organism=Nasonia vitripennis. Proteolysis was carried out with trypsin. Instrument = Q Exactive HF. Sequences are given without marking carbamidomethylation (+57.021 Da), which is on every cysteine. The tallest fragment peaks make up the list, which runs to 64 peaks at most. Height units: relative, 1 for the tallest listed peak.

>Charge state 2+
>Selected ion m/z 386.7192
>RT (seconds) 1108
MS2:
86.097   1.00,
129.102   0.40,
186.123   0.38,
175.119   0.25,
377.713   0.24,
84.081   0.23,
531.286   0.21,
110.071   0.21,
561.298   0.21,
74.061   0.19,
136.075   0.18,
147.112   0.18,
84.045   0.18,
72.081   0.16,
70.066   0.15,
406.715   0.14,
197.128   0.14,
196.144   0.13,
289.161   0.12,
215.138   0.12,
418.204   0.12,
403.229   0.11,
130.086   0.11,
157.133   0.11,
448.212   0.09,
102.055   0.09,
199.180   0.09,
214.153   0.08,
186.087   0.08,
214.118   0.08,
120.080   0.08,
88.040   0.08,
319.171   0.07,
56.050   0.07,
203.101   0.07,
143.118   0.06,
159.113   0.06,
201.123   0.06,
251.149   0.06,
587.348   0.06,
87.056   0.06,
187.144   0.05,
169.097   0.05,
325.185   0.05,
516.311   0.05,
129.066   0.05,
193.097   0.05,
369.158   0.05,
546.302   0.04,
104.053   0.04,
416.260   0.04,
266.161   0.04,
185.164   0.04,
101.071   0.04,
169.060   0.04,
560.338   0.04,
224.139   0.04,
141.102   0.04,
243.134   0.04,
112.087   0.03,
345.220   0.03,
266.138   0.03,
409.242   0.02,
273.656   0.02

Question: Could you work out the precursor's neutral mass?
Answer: The value is 771.424 Da, the product of (m/z − 1.00728) and 2.

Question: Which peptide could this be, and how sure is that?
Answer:
#1 ANALVER - very likely

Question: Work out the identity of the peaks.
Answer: 175.119: y1; 403.229: y3; 516.311: y4; 587.348: y5; 186.087: b2; 169.060: b2-17; 377.713: precursor-18^2+; 72.081: imm. V; 84.045: imm. E-18; 86.097: imm. L/I; 87.056: imm. N; 102.055: imm. E; 112.087: imm. R-17

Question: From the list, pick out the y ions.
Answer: y1, y3, y4 and y5.

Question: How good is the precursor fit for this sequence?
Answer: We calculate m/z 386.7192, so the error is -0.1 ppm.